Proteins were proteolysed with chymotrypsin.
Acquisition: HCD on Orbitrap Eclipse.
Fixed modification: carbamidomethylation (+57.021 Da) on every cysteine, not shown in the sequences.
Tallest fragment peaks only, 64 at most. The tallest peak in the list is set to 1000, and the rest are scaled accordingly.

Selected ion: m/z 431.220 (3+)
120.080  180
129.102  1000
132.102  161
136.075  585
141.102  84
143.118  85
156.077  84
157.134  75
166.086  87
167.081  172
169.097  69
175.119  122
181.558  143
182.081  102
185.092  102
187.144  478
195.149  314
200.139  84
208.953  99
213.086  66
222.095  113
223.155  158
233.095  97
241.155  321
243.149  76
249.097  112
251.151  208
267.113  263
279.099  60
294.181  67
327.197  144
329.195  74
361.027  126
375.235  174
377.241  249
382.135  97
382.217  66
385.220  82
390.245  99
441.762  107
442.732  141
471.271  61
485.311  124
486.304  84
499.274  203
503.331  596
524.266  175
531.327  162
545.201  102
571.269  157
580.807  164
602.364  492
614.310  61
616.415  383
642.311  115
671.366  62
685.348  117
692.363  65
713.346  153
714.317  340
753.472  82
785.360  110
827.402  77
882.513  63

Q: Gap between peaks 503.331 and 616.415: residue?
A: Gap: 113.084 | Match: leucine or isoleucine (L/I) | Residue mass: 113.084

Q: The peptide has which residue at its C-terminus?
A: L/I, that is, leucine or isoleucine.

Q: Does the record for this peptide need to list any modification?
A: Modifications to report: none.

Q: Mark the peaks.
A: y1 +L (132.102), y3 +SR (375.235), y4 +K (503.331), y5 +I (616.415), y6 +H (753.472), y6^2+ (377.241), y7 +E (882.513), y7^2+ (441.762), y8^2+ +D (499.274), y9^2+ +Y (580.807), y4-17 (486.304), a2 (267.113), int(DEH) (382.135), int(YDEH) (545.201), immonium Y (136.075)

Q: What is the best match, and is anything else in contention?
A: MYDEHIKSRL
Conf.: high
Other contenders: none close